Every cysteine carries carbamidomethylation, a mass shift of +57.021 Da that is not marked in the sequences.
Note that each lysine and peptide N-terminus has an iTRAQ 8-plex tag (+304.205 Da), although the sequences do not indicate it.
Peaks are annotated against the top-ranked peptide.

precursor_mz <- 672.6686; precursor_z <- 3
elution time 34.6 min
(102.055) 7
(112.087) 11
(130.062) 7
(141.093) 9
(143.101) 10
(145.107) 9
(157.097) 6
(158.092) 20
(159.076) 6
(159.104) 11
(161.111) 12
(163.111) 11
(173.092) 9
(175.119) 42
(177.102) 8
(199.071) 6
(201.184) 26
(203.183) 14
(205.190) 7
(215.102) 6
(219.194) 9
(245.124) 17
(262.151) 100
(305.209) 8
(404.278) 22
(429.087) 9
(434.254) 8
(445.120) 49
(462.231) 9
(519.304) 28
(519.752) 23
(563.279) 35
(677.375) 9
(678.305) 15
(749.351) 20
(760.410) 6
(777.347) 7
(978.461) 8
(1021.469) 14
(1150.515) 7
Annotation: 175.12 -> y(1)+; 262.15 -> y(2)+; 462.23 -> y(4)+; 563.28 -> y(5)+; 678.31 -> y(6)+; 519.75 -> y(9)++; 749.35 -> y(14)++; 404.28 -> b(1)+; 519.30 -> b(2)+; 677.38 -> b(4)+; 158.09 -> y(1)-NH3+; 245.12 -> y(2)-NH3+; 1021.47 -> y(9)-NH3+; 1150.52 -> y(10)-NH3+; 760.41 -> b(5)-H2O+; 159.08 -> int TG; 173.09 -> int TA; 102.06 -> imm. E; 112.09 -> imm. R-NH3; 305.21 -> tag ion
First choice: VDTGTAEGFRDTAESR
ID confidence: 0.99
Error: -1.1 ppm
Matched intensity: 64%
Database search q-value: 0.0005

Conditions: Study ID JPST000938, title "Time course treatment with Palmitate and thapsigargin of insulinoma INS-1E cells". The sample under study is from Rattus rattus. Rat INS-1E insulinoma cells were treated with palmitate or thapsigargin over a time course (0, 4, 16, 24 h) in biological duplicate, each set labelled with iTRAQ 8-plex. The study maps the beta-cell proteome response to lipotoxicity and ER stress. Conditions of this sample: material: INS-1E insulinoma cells; strain: INS-1E. enzyme=trypsin. Instrument: LTQ Orbitrap Velos (fragmentation by HCD).